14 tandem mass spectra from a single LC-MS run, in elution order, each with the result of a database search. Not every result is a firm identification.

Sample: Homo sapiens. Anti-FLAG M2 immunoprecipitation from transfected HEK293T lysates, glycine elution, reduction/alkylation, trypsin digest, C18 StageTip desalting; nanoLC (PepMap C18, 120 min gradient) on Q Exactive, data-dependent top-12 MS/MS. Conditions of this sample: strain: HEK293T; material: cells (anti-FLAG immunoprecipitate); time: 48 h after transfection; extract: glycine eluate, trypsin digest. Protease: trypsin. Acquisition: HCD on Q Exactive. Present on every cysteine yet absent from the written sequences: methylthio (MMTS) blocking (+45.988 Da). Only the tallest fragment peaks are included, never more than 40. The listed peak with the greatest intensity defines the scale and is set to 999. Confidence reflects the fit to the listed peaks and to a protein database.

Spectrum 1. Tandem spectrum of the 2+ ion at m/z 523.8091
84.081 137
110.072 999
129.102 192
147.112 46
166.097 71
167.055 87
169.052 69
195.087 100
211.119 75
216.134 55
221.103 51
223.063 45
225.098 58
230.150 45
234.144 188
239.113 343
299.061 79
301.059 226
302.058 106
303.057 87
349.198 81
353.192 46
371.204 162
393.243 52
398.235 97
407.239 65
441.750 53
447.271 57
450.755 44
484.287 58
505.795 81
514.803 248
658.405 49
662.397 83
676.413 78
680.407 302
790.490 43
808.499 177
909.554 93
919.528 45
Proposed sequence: HTKPVIHSK (confidence 0.99)
Monoisotopic mass: 1045.6033 Da
Bond coverage: 7 of 8
Peak labels:
84.081 137 immonium K-NH3
110.072 999 immonium H
129.102 192 y1-H2O
147.112 46 y1
166.097 71 unknown
167.055 87 unknown
169.052 69 unknown
195.087 100 unknown
211.119 75 a2
216.134 55 y2-H2O
221.103 51 b2-H2O
223.063 45 unknown
225.098 58 HS internal
230.150 45 TK internal
234.144 188 y2
239.113 343 b2
299.061 79 unknown
301.059 226 unknown
302.058 106 unknown
303.057 87 unknown
349.198 81 b3-H2O
353.192 46 y3-H2O
371.204 162 y3
393.243 52 unknown
398.235 97 b7-H2O^2
407.239 65 b7^2
441.750 53 b8-H2O^2
447.271 57 PVIH internal
450.755 44 b8^2
484.287 58 y4
505.795 81 unknown
514.803 248 precursor-H2O^2
658.405 49 b6-H2O
662.397 83 y6-H2O
676.413 78 b6
680.407 302 y6
790.490 43 y7-H2O
808.499 177 y7
909.554 93 y8
919.528 45 unknown

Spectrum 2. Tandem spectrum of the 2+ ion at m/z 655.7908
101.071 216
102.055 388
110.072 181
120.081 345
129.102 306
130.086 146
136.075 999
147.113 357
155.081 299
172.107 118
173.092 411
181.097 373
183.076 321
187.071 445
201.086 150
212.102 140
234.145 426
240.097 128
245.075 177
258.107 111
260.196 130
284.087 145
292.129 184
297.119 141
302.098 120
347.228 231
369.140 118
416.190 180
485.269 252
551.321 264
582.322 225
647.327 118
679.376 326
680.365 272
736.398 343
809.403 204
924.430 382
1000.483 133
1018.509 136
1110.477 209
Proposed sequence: EAGEDEEGFLSK (confidence 0.99)
Monoisotopic mass: 1309.5674 Da
Bond coverage: 9 of 11
Peak labels:
101.071 216 unknown
102.055 388 a1
110.072 181 unknown
120.081 345 immonium F
129.102 306 y1-H2O
130.086 146 y1-NH3
136.075 999 unknown
147.113 357 y1
155.081 299 unknown
172.107 118 unknown
173.092 411 a2
181.097 373 unknown
183.076 321 b2-H2O
187.071 445 GE internal
201.086 150 b2
212.102 140 unknown
234.145 426 y2
240.097 128 b3-H2O
245.075 177 ED internal
258.107 111 b3
260.196 130 unknown
284.087 145 GED-H2O internal
292.129 184 unknown
297.119 141 unknown
302.098 120 GED internal
347.228 231 y3
369.140 118 b4-H2O
416.190 180 unknown
485.269 252 unknown
551.321 264 y5
582.322 225 unknown
647.327 118 unknown
679.376 326 unknown
680.365 272 y6
736.398 343 unknown
809.403 204 y7
924.430 382 y8
1000.483 133 unknown
1018.509 136 unknown
1110.477 209 unknown
Another precursor seems to contribute: QAGGFLGPPPPSGK/2 at m/z 655.35, with 485.27 is y5 | 582.32 is y6 | 679.38 is y7 | 736.40 is y8

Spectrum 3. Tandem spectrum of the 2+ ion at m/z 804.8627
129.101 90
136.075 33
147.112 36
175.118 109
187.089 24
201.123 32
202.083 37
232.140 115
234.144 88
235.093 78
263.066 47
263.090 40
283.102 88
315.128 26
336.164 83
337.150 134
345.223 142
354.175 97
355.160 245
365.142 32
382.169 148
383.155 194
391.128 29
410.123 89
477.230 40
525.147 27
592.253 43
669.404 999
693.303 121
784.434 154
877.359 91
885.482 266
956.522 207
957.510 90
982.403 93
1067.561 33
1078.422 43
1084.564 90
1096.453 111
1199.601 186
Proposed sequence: CLM(+15.99)DQATDPNILGR (confidence 0.99)
Monoisotopic mass: 1607.7106 Da
Bond coverage: 10 of 13
Peak labels:
129.101 90 unknown
136.075 33 unknown
147.112 36 unknown
175.118 109 y1
187.089 24 unknown
201.123 32 unknown
202.083 37 unknown
232.140 115 y2
234.144 88 unknown
235.093 78 a2
263.066 47 unknown
263.090 40 b2
283.102 88 unknown
315.128 26 DQA internal
336.164 83 unknown
337.150 134 unknown
345.223 142 y3
354.175 97 unknown
355.160 245 unknown
365.142 32 unknown
382.169 148 unknown
383.155 194 unknown
391.128 29 M(+15.99)DQ internal
410.123 89 b3
477.230 40 unknown
525.147 27 b4
592.253 43 unknown
669.404 999 y6
693.303 121 unknown
784.434 154 y7
877.359 91 unknown
885.482 266 y8
956.522 207 y9
957.510 90 unknown
982.403 93 unknown
1067.561 33 y10-NH3
1078.422 43 unknown
1084.564 90 y10
1096.453 111 unknown
1199.601 186 y11

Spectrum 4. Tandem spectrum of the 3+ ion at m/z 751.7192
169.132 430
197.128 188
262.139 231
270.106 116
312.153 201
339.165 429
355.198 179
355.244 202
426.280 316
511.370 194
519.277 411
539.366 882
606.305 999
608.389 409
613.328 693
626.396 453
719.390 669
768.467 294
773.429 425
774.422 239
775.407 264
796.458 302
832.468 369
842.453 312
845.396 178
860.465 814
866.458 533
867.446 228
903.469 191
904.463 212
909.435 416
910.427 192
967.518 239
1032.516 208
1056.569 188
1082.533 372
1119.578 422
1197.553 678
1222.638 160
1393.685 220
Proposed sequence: RVVALSM(+15.99)SPVDDTFISGSLDK (confidence 0.99)
Monoisotopic mass: 2252.1358 Da
Bond coverage: 14 of 20
Peak labels:
169.132 430 PV-CO internal
197.128 188 PV internal
262.139 231 y2
270.106 116 unknown
312.153 201 PVD internal
339.165 429 unknown
355.198 179 unknown
355.244 202 b3
426.280 316 b4
511.370 194 a5
519.277 411 y5
539.366 882 b5
606.305 999 y6
608.389 409 b6-H2O
613.328 693 unknown
626.396 453 b6
719.390 669 y7
768.467 294 unknown
773.429 425 b7
774.422 239 unknown
775.407 264 unknown
796.458 302 unknown
832.468 369 a8
842.453 312 b8-H2O
845.396 178 unknown
860.465 814 b8
866.458 533 y8
867.446 228 unknown
903.469 191 unknown
904.463 212 unknown
909.435 416 unknown
910.427 192 unknown
967.518 239 y9
1032.516 208 unknown
1056.569 188 b10
1082.533 372 y10
1119.578 422 unknown
1197.553 678 y11
1222.638 160 b12-CH4SO
1393.685 220 y13

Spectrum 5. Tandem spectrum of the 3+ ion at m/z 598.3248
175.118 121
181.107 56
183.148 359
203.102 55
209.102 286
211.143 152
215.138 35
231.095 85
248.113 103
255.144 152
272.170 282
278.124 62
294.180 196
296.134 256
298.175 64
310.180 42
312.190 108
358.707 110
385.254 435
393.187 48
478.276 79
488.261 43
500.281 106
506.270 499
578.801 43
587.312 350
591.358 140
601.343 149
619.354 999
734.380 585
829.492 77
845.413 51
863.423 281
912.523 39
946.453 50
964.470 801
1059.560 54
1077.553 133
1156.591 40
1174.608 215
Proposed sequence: HASPILPITEFSDIPR (confidence 0.99)
Monoisotopic mass: 1791.9519 Da
Bond coverage: 14 of 15
Peak labels:
175.118 121 y1
181.107 56 a2
183.148 359 PI-CO internal
203.102 55 TE-CO internal
209.102 286 b2
211.143 152 PI internal
215.138 35 IT internal
231.095 85 TE internal
248.113 103 unknown
255.144 152 y2-NH3
272.170 282 y2
278.124 62 b3-H2O
294.180 196 PIT-H2O internal
296.134 256 b3
298.175 64 SPI internal
310.180 42 b6^2
312.190 108 PIT internal
358.707 110 b7^2
385.254 435 y3
393.187 48 b4
478.276 79 a5
488.261 43 b5-H2O
500.281 106 y4
506.270 499 b5
578.801 43 y10-H2O^2
587.312 350 y5
591.358 140 a6
601.343 149 b6-H2O
619.354 999 b6
734.380 585 y6
829.492 77 b8
845.413 51 y7-H2O
863.423 281 y7
912.523 39 b9-H2O
946.453 50 y8-H2O
964.470 801 y8
1059.560 54 unknown
1077.553 133 y9
1156.591 40 y10-H2O
1174.608 215 y10

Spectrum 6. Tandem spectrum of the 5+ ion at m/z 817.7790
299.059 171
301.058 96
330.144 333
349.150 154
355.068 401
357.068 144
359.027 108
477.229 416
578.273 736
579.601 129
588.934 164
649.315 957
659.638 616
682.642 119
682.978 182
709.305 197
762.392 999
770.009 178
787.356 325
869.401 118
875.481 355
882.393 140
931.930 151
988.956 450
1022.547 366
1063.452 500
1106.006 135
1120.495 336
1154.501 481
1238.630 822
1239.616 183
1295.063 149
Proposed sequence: SNNTSKPSHSVDAHTAEVNCLSFNPYSEFILATGSADK (confidence 0.90)
Monoisotopic mass: 4083.8579 Da
Bond coverage: 11 of 37
Peak labels:
299.059 171 unknown
301.058 96 unknown
330.144 333 unknown
349.150 154 SFN internal
355.068 401 unknown
357.068 144 unknown
359.027 108 unknown
477.229 416 y5
578.273 736 y6
579.601 129 unknown
588.934 164 unknown
649.315 957 y7
659.638 616 b19^3
682.642 119 unknown
682.978 182 unknown
709.305 197 b20^3
762.392 999 y8
770.009 178 unknown
787.356 325 unknown
869.401 118 unknown
875.481 355 y9
882.393 140 b17^2
931.930 151 b18^2
988.956 450 b19^2
1022.547 366 y10
1063.452 500 b20^2
1106.006 135 unknown
1120.495 336 unknown
1154.501 481 b22-H2O^2
1238.630 822 y12
1239.616 183 unknown
1295.063 149 unknown

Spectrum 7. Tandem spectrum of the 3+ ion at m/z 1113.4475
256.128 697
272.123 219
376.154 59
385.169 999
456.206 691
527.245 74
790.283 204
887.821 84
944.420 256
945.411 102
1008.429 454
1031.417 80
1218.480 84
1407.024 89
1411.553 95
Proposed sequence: (+42.01)-AAAEAANCIM(+15.99)EVSCGQAESSEKPNAEDM(+15.99)TSK (confidence 0.60)
Peak labels:
256.128 697 b3
272.123 219 AAE internal
376.154 59 M(+15.99)EV internal
385.169 999 b4
456.206 691 b5
527.245 74 b6
790.283 204 b8
887.821 84 unknown
944.420 256 unknown
945.411 102 unknown
1008.429 454 y9
1031.417 80 unknown
1218.480 84 y22^2
1407.024 89 unknown
1411.553 95 unknown

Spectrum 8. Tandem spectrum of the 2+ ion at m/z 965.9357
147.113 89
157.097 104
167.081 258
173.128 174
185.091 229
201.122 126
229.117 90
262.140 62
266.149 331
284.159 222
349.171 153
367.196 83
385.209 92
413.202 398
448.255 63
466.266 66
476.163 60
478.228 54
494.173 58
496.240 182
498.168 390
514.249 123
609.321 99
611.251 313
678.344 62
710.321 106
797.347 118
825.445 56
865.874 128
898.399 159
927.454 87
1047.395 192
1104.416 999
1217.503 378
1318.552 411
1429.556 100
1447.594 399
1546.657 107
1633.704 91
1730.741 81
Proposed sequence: SLPSVETLGCTSVICSDK (confidence 0.99)
Monoisotopic mass: 1929.8556 Da
Bond coverage: 16 of 17
Peak labels:
147.113 89 y1
157.097 104 PS-CO internal
167.081 258 PS-H2O internal
173.128 174 a2
185.091 229 PS internal
201.122 126 b2
229.117 90 VE internal
262.140 62 y2
266.149 331 PSV-H2O internal
284.159 222 PSV internal
349.171 153 y3
367.196 83 b4-H2O
385.209 92 b4
413.202 398 PSVE internal
448.255 63 unknown
466.266 66 b5-H2O
476.163 60 unknown
478.228 54 unknown
494.173 58 unknown
496.240 182 unknown
498.168 390 y4
514.249 123 PSVET internal
609.321 99 unknown
611.251 313 y5
678.344 62 unknown
710.321 106 y6
797.347 118 y7
825.445 56 unknown
865.874 128 y16^2
898.399 159 y8
927.454 87 unknown
1047.395 192 y9
1104.416 999 y10
1217.503 378 y11
1318.552 411 y12
1429.556 100 unknown
1447.594 399 y13
1546.657 107 y14
1633.704 91 y15
1730.741 81 y16

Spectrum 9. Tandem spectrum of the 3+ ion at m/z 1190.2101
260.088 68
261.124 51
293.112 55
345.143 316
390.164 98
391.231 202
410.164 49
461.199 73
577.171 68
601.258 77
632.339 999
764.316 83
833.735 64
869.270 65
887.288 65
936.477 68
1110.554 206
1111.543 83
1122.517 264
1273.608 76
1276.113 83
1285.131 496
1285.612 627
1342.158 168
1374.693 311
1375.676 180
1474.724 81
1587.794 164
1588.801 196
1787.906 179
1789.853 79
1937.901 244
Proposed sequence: DGSCSVEYIPYEAGTYSLNVTYGGHQVPGSPFK (confidence 0.90)
Monoisotopic mass: 3567.5963 Da
Bond coverage: 10 of 32
Peak labels:
260.088 68 b3
261.124 51 PY internal
293.112 55 EY internal
345.143 316 unknown
390.164 98 PYE internal
391.231 202 y3
410.164 49 unknown
461.199 73 PYEA internal
577.171 68 b6-H2O
601.258 77 unknown
632.339 999 y6
764.316 83 unknown
833.735 64 unknown
869.270 65 b8-H2O
887.288 65 b8
936.477 68 unknown
1110.554 206 y11
1111.543 83 unknown
1122.517 264 unknown
1273.608 76 y12
1276.113 83 y24-H2O^2
1285.131 496 y24^2
1285.612 627 unknown
1342.158 168 unknown
1374.693 311 y13
1375.676 180 unknown
1474.724 81 unknown
1587.794 164 y15
1588.801 196 y15 13C
1787.906 179 y17
1789.853 79 unknown
1937.901 244 unknown

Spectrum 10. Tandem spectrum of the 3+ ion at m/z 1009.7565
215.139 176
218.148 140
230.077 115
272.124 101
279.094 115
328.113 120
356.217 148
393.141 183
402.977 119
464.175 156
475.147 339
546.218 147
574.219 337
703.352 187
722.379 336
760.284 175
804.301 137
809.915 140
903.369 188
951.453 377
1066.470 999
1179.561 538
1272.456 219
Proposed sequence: TLDPDDM(+15.99)VYCGIYDNALDNDNYNLAK (confidence 0.90)
Monoisotopic mass: 3026.2620 Da
Bond coverage: 9 of 25
Peak labels:
215.139 176 b2
218.148 140 y2
230.077 115 DN internal
272.124 101 unknown
279.094 115 YD internal
328.113 120 DPD internal
356.217 148 unknown
393.141 183 YDN internal
402.977 119 unknown
464.175 156 YDNA internal
475.147 339 PDDM(+15.99) internal
546.218 147 unknown
574.219 337 PDDM(+15.99)V internal
703.352 187 unknown
722.379 336 y6
760.284 175 unknown
804.301 137 b7
809.915 140 unknown
903.369 188 b8
951.453 377 y8
1066.470 999 y9
1179.561 538 y10
1272.456 219 b11

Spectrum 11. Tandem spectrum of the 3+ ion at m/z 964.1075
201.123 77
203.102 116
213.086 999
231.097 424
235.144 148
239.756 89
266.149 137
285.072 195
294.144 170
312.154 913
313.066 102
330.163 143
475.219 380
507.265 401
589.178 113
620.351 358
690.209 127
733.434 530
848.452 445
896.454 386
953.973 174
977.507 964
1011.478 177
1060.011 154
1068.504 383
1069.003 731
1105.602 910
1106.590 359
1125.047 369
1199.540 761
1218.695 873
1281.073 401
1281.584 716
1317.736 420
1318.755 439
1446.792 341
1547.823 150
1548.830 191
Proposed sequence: ETVYCLNDDDETEVLKEDIIQGFR (confidence 0.99)
Monoisotopic mass: 2889.3048 Da
Bond coverage: 18 of 23
Peak labels:
201.123 77 TV internal
203.102 116 a2
213.086 999 b2-H2O
231.097 424 b2
235.144 148 unknown
239.756 89 unknown
266.149 137 unknown
285.072 195 YC-CO internal
294.144 170 unknown
312.154 913 b3-H2O
313.066 102 YC internal
330.163 143 b3
475.219 380 b4-H2O
507.265 401 y4
589.178 113 unknown
620.351 358 y5
690.209 127 unknown
733.434 530 y6
848.452 445 y7
896.454 386 y15^2
953.973 174 y16^2
977.507 964 y8
1011.478 177 y17^2
1060.011 154 y18-NH3^2
1068.504 383 y18^2
1069.003 731 y18^2 13C
1105.602 910 y9
1106.590 359 unknown
1125.047 369 y19^2
1199.540 761 y20^2
1218.695 873 y10
1281.073 401 y21^2
1281.584 716 y21^2 13C
1317.736 420 y11
1318.755 439 unknown
1446.792 341 y12
1547.823 150 y13
1548.830 191 y13 13C

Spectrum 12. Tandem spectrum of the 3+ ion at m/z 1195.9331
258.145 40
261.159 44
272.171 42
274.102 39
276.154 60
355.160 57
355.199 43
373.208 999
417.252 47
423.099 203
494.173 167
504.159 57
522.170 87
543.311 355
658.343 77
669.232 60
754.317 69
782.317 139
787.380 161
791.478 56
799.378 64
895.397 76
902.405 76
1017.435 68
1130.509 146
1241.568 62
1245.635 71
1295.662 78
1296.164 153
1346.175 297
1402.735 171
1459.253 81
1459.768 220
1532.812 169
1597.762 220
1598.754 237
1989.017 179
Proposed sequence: CSEGVFLLTTTPRPVIVEPLEQLDDEDGLPEK (confidence 0.90)
Monoisotopic mass: 3584.7630 Da
Bond coverage: 15 of 31
Peak labels:
258.145 40 y2-H2O
261.159 44 FL internal
272.171 42 unknown
274.102 39 SEG internal
276.154 60 y2
355.160 57 unknown
355.199 43 y3-H2O
373.208 999 y3
417.252 47 unknown
423.099 203 b4
494.173 167 a5
504.159 57 b5-H2O
522.170 87 b5
543.311 355 y5
658.343 77 y6
669.232 60 b6
754.317 69 unknown
782.317 139 b7
787.380 161 y7
791.478 56 unknown
799.378 64 y14^2
895.397 76 b8
902.405 76 y8
1017.435 68 y9
1130.509 146 y10
1241.568 62 y11-NH3
1245.635 71 unknown
1295.662 78 y23^2
1296.164 153 y23^2 13C
1346.175 297 y24^2
1402.735 171 y25^2
1459.253 81 y26^2
1459.768 220 unknown
1532.812 169 y27^2
1597.762 220 y14
1598.754 237 b29-NH3^2
1989.017 179 b18

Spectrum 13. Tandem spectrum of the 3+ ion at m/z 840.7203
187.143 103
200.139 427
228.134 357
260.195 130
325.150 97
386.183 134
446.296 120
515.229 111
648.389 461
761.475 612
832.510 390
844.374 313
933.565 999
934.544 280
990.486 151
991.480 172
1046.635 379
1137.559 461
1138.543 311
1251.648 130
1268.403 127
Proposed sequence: TFHETLDCCGSSTLTALTTSVLK (confidence 0.90)
Monoisotopic mass: 2519.1416 Da
Bond coverage: 10 of 22
Peak labels:
187.143 103 unknown
200.139 427 unknown
228.134 357 unknown
260.195 130 y2
325.150 97 unknown
386.183 134 b3
446.296 120 y4
515.229 111 b4
648.389 461 y6
761.475 612 y7
832.510 390 y8
844.374 313 b7
933.565 999 y9
934.544 280 unknown
990.486 151 unknown
991.480 172 unknown
1046.635 379 y10
1137.559 461 unknown
1138.543 311 unknown
1251.648 130 unknown
1268.403 127 b11-H2O

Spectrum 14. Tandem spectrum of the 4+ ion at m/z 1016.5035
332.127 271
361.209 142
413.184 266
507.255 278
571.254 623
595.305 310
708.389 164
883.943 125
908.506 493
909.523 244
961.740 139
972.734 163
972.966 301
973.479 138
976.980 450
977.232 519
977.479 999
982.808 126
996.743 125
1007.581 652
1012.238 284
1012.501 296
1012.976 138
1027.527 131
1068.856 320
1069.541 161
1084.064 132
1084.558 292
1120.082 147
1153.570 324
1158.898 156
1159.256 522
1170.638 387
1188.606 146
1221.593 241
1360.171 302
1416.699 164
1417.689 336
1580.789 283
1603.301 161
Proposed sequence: GTPM(+15.99)SVGTLEEIIDDNHAIVSTSVGSEHYVSILSFVDK (confidence 0.90)
Monoisotopic mass: 4061.9780 Da
Bond coverage: 14 of 37
Peak labels:
332.127 271 PM(+15.99)S internal
361.209 142 y3
413.184 266 unknown
507.255 278 unknown
571.254 623 b6-H2O
595.305 310 y5
708.389 164 y6
883.943 125 y16^2
908.506 493 y8
909.523 244 unknown
961.740 139 unknown
972.734 163 unknown
972.966 301 unknown
973.479 138 unknown
976.980 450 y36^4
977.232 519 y36^4 13C
977.479 999 y36^4 13C2
982.808 126 unknown
996.743 125 unknown
1007.581 652 y9
1012.238 284 precursor-NH3^4
1012.501 296 unknown
1012.976 138 unknown
1027.527 131 y19^2
1068.856 320 unknown
1069.541 161 unknown
1084.064 132 y20^2
1084.558 292 y20^2 13C
1120.082 147 unknown
1153.570 324 unknown
1158.898 156 y32^3
1159.256 522 unknown
1170.638 387 y10
1188.606 146 unknown
1221.593 241 unknown
1360.171 302 y25^2
1416.699 164 y26^2
1417.689 336 unknown
1580.789 283 y14
1603.301 161 unknown